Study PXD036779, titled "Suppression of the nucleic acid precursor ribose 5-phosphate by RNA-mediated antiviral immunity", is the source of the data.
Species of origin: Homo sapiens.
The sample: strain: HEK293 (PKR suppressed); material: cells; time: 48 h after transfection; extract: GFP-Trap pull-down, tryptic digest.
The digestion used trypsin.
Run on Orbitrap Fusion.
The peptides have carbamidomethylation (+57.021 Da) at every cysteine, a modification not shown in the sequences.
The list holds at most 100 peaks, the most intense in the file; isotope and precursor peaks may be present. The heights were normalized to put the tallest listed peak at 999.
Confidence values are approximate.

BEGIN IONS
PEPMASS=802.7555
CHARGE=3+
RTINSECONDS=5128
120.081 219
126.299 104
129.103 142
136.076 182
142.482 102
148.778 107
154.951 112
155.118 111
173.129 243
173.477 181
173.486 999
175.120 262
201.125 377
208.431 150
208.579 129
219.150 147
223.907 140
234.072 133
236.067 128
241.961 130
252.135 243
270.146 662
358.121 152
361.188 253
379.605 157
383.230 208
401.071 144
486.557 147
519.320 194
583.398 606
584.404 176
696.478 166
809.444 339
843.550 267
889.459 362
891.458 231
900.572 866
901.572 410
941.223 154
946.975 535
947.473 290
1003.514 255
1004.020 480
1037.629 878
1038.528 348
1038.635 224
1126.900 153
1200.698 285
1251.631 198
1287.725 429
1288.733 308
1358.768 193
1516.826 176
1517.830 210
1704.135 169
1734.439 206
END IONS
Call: LSSIIDCTGTASYHGFLPVLVR (0.99)
Molecular formula: C108H172N28O32S
Mass error: +1.4 ppm
Matched intensity: 65%
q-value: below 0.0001
Source protein: E3 ubiquitin-protein ligase HUWE1 (HUWE1, Q7Z6Z7)
Order taken from the database: L1-S2, S3-I4, G9-T10, P18-V21
Fragment ions: 175.12 = y1, 583.40 = y5, 696.48 = y6, 843.55 = y7, 900.57 = y8, 1037.63 = y9, 519.32 = y9 2+, 1200.70 = y10, 1287.73 = y11, 1358.77 = y12, 1516.83 = y14, 809.44 = y15 2+, 889.46 = y16 2+, 946.98 = y17 2+, 1003.51 = y18 2+, 201.13 = b2, 270.15 = b3-H2O, 383.23 = b4-H2O, 173.13 = a2, 120.08 = immonium F, 136.08 = immonium Y, 584.40 = y5 iso1, 901.57 = y8 iso1, 947.47 = y17 2+ iso1, 1004.02 = y18 2+ iso1, 1038.64 = y9 iso1, 1288.73 = y11 iso1, 1517.83 = y14 iso1